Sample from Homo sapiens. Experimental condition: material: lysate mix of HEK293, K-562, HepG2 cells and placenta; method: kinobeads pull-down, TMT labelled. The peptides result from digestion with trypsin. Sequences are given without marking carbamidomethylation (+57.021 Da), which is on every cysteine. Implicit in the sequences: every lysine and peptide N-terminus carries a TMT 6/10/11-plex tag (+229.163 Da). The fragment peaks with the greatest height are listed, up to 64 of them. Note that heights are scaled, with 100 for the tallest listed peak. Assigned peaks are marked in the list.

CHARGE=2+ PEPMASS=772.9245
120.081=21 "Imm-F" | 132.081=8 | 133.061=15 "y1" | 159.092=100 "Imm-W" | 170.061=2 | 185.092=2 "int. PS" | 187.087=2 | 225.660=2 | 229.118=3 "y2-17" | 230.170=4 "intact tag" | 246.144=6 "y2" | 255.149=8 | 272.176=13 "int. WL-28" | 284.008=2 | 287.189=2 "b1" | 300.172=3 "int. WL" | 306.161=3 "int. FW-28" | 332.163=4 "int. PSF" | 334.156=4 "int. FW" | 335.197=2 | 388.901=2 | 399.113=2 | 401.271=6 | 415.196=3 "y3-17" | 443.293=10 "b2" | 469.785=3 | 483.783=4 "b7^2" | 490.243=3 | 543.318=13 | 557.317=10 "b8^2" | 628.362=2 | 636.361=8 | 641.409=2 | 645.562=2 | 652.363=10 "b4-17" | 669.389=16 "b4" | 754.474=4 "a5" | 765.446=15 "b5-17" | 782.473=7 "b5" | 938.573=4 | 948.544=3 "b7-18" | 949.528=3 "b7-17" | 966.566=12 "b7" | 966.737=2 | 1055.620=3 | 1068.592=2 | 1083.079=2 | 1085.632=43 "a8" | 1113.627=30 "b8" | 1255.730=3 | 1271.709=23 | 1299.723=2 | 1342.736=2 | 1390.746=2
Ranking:
1) GRPEIPSFWLN | 0.99
Mods: only the fixed ones | Theoretical neutral mass: 1543.8350 Da | Precursor error: -0.4 ppm | Intensity explained: 75% | Bonds covered: 8 of 10 | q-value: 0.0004 | Taxon: Homo sapiens | Termini: one end was not made by the enzyme | Residues whose order the peaks leave open: P3-E4, P6-S7